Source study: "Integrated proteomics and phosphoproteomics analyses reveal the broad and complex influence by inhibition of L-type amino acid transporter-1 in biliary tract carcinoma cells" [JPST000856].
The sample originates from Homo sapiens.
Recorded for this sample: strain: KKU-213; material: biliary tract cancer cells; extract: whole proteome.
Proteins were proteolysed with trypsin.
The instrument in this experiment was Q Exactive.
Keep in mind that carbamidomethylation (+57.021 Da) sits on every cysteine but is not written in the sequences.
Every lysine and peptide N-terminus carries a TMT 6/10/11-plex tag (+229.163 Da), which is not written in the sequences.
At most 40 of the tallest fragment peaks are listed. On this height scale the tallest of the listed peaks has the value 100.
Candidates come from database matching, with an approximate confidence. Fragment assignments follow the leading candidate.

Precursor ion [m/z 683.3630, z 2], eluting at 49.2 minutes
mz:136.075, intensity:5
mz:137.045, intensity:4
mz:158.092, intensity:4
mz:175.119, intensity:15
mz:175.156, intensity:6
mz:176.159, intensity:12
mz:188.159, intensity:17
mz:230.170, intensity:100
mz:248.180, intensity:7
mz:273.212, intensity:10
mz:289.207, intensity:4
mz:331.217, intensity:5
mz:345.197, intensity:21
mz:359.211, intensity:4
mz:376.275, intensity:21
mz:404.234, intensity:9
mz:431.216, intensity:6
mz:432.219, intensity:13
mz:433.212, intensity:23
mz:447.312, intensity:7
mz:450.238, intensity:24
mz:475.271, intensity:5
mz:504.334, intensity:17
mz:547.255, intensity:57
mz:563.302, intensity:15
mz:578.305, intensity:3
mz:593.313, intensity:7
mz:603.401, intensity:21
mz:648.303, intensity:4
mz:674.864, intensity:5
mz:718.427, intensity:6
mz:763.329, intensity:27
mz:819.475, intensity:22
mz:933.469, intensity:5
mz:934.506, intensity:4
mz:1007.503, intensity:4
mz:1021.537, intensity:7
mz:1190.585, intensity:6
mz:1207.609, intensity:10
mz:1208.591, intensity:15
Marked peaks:
intact tag: 230.170
b3: 547.255
b5: 763.329
y6: 819.475
y4: 603.401
b1: 345.197
y1: 376.275
y3: 504.334
a2: 404.234
y2: 447.312
y8: 1021.537
y5: 718.427
b4: 648.303
y7: 934.506
Proposed sequence: DSN(deam)TDVGAK
Confidence in the match: fairly high, 90%
Chemical formula: C51[13C]8H98N12[15N]2O22; Error: -5.5 ppm; Explained intensity: 58%; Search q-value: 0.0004; Protein: Phenylalanine--tRNA ligase beta subunit (FARSB, Q9NSD9)